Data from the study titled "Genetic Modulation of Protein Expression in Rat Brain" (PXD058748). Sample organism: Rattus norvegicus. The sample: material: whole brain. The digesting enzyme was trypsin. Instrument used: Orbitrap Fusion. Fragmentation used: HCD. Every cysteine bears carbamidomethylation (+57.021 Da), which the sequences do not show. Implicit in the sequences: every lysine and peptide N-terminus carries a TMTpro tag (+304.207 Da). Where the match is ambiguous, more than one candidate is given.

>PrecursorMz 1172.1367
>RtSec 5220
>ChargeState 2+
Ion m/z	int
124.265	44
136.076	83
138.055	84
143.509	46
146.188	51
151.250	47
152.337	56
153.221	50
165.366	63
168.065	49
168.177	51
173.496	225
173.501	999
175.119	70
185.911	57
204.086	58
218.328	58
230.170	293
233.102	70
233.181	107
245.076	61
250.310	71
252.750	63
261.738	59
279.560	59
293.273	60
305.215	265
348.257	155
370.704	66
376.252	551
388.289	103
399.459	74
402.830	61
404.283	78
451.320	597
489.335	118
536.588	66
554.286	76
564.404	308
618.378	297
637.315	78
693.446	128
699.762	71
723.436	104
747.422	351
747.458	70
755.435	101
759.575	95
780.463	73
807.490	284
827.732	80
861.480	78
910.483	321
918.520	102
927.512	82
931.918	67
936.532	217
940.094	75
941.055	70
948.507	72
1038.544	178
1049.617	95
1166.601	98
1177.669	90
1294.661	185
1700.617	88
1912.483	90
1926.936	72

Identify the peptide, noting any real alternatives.
ALEEYQQQLENELK
Probability: 99%

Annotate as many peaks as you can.
136.076  Y immonium
305.215  cleaved tag
348.257  a1
376.252  b1
451.320  y1
489.335  b2
564.404  y2
618.378  b3
693.446  y3
747.422  b4
807.490  y4
910.483  b5
918.520  y5-H2O
936.532  y5
1038.544  b6
1049.617  y6
1166.601  b7
1177.669  y7
1294.661  b8

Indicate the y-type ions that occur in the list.
y1, y2, y3, y4, y5, y6 and y7.

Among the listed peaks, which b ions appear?
b1, b2, b3, b4, b5, b6, b7 and b8.